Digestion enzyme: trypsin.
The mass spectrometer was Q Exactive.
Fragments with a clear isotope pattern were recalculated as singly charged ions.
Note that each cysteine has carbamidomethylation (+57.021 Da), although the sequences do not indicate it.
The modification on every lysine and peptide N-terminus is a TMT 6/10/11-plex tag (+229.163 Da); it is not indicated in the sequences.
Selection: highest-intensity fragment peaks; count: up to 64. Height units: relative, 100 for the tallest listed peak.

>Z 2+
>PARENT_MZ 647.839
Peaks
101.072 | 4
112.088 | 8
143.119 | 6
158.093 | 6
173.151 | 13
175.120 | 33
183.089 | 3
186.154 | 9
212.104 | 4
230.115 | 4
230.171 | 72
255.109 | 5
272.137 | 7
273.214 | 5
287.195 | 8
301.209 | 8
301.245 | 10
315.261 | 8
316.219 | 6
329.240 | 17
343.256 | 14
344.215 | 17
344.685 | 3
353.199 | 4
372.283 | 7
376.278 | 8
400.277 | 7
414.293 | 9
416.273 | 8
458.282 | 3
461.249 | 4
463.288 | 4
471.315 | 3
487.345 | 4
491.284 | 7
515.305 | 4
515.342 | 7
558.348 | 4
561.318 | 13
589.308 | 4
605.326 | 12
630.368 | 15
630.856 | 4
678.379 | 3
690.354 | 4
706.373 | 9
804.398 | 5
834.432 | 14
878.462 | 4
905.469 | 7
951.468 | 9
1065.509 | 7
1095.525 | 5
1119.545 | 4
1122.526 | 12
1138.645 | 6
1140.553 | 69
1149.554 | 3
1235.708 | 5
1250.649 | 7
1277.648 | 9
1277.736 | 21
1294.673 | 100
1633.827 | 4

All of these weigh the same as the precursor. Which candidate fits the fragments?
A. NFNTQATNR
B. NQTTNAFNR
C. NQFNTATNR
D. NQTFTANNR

Candidate A. b and y ions matched: 12 for A, 3 for B, 6 for C and 3 for D.

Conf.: almost certain, 99%
What each peak is: 101.07 (immonium Q) | 112.09 (immonium R-17) | 158.09 (y(1)-17) | 175.12 (y(1)) | 230.17 (tag ion) | 272.14 (y(2)-17) | 316.22 (a(1)) | 344.22 (b(1)) | 461.25 (y(4)) | 463.29 (a(2)) | 491.28 (b(2)) | 589.31 (y(5)) | 605.33 (b(3)) | 678.38 (a(4)) | 690.35 (y(6)) | 706.37 (b(4)) | 804.40 (y(7)) | 834.43 (b(5)) | 905.47 (b(6)) | 951.47 (y(8)) | 1294.67 (precursor)